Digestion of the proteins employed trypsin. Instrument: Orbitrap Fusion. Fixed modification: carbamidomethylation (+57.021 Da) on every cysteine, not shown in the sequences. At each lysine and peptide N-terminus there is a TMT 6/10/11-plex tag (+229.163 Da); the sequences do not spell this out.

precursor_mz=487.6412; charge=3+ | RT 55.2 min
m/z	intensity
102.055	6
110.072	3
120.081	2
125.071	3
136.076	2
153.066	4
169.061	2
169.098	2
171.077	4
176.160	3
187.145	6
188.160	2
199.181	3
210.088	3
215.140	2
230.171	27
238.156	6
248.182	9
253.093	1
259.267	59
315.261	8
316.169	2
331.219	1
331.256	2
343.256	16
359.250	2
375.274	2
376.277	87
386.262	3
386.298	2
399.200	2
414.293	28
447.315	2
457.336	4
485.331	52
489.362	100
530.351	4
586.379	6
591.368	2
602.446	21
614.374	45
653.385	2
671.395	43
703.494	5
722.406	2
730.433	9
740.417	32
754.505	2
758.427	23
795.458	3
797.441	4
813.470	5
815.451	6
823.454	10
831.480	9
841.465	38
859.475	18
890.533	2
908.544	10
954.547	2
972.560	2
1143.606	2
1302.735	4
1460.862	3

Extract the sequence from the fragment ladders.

For the precursor at m/z 487.6412 in charge state 3+, the neutral mass is 1459.902 Da.

y series, read from the C-terminus, beginning at water plus a proton (19.018):
y1 376.277: +357.259 = K(+229.16)
y2 489.362: +113.085 = L/I
y3 602.446: +113.084 = L/I
y4 703.494: +101.048 = T
From the last y ion to the whole peptide (MH+): 757.42 = a gap of unknown composition

From a start of one proton (1.007), the b ions read from the N-terminal end:
b1 343.256: +342.249 = L/I with the terminal +229.16
b2 414.293: +71.037 = A
b3 485.331: +71.038 = A
b4 614.374: +129.043 = E
b5 671.395: +57.021 = G
b6 758.427: +87.032 = S
b7 859.475: +101.048 = T
b8 972.560: +113.085 = L/I
From the last b ion up to MH+ less water: 470.34 = a gap that may be K(+229.16) + L/I (this step gives no order)

Match: IAAEGSTLIK, calculated mass 1459.902 Da. The ladders do not distinguish L from I.

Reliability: 0.99
Marked peaks:
489.36	y2+
376.28	y1+
485.33	b3+
614.37	b4+
671.40	b5+
841.47	b7-H2O+
740.42	b6-H2O+
414.29	b2+
230.17	intact tag
758.43	b6+
602.45	y3+
859.48	b7+
343.26	b1+
730.43	a6+
831.48	a7+
315.26	a1+
586.38	a4+
187.15	int. TL-CO
102.06	immonium E
703.49	y4+
457.34	a3+
954.55	b8-H2O+
972.56	b8+
386.30	a2+
359.25	y1-NH3+
653.39	b5-H2O+
215.14	int. TL